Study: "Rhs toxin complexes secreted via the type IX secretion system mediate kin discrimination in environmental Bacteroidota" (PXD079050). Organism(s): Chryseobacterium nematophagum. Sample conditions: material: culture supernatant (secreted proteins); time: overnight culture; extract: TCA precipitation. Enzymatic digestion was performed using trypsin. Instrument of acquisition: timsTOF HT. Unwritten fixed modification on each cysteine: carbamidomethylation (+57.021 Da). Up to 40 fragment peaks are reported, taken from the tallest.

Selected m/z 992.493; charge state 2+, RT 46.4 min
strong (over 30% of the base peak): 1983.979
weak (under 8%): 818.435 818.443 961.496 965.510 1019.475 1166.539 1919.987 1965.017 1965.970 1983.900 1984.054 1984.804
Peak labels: [(818.443, "y7"), (965.510, "y8 +F"), (1019.475, "b9"), (1166.539, "b10 +F"), (1983.979, "precursor")]
Peptide: AEM(ox)AKETELFPELNFAK (0.60)